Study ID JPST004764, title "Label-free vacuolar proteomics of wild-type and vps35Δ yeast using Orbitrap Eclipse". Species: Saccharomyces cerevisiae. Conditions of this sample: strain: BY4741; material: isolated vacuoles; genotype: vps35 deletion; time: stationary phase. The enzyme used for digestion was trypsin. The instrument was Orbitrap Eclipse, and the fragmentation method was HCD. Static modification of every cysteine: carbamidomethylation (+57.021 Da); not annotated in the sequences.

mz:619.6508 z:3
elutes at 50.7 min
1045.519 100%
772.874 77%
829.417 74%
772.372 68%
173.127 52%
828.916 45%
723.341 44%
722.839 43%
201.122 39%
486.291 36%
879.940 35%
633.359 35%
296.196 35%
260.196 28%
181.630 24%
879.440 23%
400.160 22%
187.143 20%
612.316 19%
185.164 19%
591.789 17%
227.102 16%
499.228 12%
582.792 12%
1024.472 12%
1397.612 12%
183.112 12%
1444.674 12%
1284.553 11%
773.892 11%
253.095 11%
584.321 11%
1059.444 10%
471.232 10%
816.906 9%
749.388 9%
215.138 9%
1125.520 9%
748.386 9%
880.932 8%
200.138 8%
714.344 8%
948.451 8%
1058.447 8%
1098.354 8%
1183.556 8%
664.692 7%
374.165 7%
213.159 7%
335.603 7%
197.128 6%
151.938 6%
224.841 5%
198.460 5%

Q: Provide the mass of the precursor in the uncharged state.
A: 1855.931 Da. Working: subtract the proton mass 1.00728 from the m/z, then multiply by 3.

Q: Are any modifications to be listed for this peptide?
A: The answer is no.

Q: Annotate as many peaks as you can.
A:
- y2 +LK, 260.196
- y4 +PE, 486.291
- y5 +F, 633.359
- y6 +D, 748.386
- y9 +PAE, 1045.519
- y10++ +H, 591.789
- y12 +FD, 1444.674
- y12++, 722.839
- y13++ +V, 772.372
- y14++ +I, 828.916
- y15++ +T, 879.440
- b2 +VT, 201.122
- y10-H2O++, 582.792
- b2-H2O, 183.112
- b3-H2O, 296.196
- a2, 173.127
- int(IV-CO), 185.164
- int(TI-CO), 187.143
- int(TI-H2O), 197.128
- int(IV), 213.159
- int(TI), 215.138
- int(PE), 227.102
- int(DH), 253.095
- int(FDH), 400.160
- int(VFDH), 499.228
- y12++ iso1, 723.341
- y13++ iso1, 772.874
- y14++ iso1, 829.417
- y15++ iso1, 879.940

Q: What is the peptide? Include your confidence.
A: VTIVFDHPAEDFPELK
How sure: 99%

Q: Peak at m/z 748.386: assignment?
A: The ion y6 accounts for m/z 748.386: the last 6 residues (DFPELK), charge 1+.

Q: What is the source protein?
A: ULP1-interacting protein 4 (UIP4, Q08926), residues 2 to 17.

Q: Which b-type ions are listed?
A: b2.

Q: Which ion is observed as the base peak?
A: For m/z 1045.519, the assignment is y9: the last 9 residues (PAEDFPELK), charge 1+.